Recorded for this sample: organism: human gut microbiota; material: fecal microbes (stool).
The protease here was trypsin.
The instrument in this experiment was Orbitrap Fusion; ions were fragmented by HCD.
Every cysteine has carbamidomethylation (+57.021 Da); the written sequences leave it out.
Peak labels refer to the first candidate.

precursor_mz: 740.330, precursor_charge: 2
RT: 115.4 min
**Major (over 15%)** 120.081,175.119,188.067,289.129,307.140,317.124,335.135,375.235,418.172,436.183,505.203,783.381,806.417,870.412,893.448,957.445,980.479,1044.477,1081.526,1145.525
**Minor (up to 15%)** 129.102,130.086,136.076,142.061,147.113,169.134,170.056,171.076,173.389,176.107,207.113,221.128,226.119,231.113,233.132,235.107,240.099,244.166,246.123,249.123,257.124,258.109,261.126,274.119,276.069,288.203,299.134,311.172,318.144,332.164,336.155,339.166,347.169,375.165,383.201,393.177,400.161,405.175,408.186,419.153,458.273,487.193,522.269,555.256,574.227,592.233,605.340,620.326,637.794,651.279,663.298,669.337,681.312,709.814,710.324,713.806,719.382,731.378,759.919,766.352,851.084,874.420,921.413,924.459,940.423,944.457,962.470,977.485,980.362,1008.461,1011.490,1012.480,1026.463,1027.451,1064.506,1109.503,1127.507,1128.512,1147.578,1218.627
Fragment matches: y1 175.119, y2 288.203, y3 375.235, y4 522.269, y5 669.337, y6 783.381, y7 870.412, y8 957.445, y9 1044.477, y10 1145.525, b2 188.067, b3 335.135, b4 436.183, y4-CH4SO 458.273, y5-CH4SO 605.340, y6-CH4SO 719.382, y6-NH3 766.352, y7-CH4SO 806.417, y8-CH4SO 893.448, y8-NH3 940.423, y9-CH4SO 980.479, y9-H2O 1026.463, y9-NH3 1027.451, y10-CH4SO 1081.526, y10-H2O 1127.507, y11-H2O 2+ 637.794, y12-H2O 2+ 681.312, b2-H2O 170.056, b3-H2O 317.124, b4-H2O 418.172, b5-H2O 505.203, b6-H2O 592.233, a3 307.140, a4 408.186, int(SF-CO) 207.113, int(FT-CO) 221.128, int(FT-H2O) 231.113, int(SF) 235.107, int(FT) 249.123, int(SFT-H2O) 318.144, int(SFT) 336.155, imm F 120.081, y10-H2O isotope 1128.512
Proposed peptide: [+43.0058]-GSFTSSSNFM[+15.9949]SIR [probable]
Share of listed intensity explained: 75% | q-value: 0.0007